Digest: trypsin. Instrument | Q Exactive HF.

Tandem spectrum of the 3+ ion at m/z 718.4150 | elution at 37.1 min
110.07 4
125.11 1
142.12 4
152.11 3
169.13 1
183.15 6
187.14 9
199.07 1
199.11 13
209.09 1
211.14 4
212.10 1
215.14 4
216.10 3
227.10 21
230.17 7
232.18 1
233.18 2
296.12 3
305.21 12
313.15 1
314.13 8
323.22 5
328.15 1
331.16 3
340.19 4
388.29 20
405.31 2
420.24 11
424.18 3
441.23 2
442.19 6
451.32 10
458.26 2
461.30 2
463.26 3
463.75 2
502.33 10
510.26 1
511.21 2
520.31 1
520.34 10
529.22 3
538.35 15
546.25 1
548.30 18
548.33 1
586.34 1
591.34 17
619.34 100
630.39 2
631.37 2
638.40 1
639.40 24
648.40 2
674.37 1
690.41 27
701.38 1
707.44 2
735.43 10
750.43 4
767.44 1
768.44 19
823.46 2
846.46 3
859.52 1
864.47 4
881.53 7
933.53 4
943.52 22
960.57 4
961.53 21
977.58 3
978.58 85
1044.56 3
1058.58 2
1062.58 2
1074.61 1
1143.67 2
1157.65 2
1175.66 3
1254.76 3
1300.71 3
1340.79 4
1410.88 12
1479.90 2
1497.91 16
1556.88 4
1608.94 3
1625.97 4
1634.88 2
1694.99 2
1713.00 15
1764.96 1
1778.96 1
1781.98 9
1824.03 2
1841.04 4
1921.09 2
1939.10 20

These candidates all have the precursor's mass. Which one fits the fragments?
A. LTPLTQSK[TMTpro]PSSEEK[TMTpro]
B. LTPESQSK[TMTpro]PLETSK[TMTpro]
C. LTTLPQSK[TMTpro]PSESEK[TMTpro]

Option: B; peptide: LTPESQSK[TMTpro]PLETSK[TMTpro]. The counts of b and y ions that match are 4 for A, 14 for B and 4 for C.

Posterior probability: 99%
Peak assignments:
978.58,y6
639.40,y3
961.53,int. PESQSK[TMTpro]
1939.10,y12
768.44,y4
1497.91,y8
1713.00,y10
538.35,y2
305.21,intact tag
1410.88,y7
735.43,int. SQSK[TMTpro]
520.34,y2-H2O
451.32,y1
187.14,a2
314.13,int. PES
881.53,y5
442.19,int. PESQ
960.57,y6-H2O
340.19,int. PLE
215.14,b2
750.43,y4-H2O
1625.97,y9
529.22,int. PESQS
296.12,int. PES-H2O
1608.94,y9-NH3
1175.66,b8
1157.65,b8-H2O
1921.09,y12-H2O
1479.90,y8-H2O
648.40,int. QSK[TMTpro]
630.39,int. QSK[TMTpro]-H2O
1694.99,y10-H2O
441.23,b4
1824.03,y11-H2O
328.15,int. TPE
510.26,b5-H2O